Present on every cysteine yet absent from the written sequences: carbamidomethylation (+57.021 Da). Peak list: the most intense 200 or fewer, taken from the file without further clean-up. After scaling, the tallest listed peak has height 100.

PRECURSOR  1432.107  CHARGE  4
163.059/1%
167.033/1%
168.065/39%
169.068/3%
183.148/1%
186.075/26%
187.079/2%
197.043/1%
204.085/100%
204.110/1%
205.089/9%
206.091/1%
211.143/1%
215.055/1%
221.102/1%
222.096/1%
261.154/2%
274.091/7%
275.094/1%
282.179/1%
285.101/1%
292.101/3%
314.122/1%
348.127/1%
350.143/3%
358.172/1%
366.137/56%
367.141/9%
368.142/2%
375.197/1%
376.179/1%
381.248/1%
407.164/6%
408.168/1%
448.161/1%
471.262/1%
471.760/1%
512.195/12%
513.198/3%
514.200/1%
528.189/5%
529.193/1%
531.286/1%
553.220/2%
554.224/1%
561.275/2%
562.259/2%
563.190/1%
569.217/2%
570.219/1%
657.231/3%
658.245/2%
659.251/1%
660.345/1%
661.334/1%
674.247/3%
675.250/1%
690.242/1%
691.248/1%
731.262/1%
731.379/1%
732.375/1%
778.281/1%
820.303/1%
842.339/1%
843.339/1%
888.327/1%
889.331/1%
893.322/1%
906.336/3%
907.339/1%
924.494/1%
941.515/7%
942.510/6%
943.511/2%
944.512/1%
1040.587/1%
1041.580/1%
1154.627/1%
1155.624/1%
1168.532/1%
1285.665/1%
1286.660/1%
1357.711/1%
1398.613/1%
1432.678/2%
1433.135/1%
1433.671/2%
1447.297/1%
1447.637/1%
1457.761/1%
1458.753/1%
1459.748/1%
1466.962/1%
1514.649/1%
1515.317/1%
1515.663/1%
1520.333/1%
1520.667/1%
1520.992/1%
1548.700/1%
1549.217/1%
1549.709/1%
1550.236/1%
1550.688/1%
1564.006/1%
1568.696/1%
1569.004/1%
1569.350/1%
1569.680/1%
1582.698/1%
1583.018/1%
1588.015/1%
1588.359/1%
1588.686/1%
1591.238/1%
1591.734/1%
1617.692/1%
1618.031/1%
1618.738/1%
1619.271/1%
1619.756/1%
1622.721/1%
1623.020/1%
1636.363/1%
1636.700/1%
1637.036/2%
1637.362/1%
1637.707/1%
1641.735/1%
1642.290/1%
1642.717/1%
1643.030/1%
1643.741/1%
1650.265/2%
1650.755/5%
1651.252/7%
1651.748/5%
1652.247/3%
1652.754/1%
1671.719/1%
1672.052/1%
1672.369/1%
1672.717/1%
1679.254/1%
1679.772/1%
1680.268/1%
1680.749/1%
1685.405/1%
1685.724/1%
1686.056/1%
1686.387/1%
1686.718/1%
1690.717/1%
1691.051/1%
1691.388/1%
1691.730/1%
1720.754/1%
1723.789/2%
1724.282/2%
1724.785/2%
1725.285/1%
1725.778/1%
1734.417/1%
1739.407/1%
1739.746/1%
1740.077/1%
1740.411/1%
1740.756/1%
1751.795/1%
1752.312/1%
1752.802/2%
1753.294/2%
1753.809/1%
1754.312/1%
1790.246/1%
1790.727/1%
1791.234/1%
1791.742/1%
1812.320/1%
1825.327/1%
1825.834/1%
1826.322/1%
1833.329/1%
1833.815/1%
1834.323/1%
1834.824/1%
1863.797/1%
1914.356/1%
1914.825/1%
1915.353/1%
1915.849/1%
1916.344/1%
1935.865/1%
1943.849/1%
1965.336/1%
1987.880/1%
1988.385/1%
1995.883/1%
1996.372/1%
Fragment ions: no ion series assigned
Top hit: no confident match

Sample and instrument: The peptides come from proteins digested with trypsin. These are HCD spectra.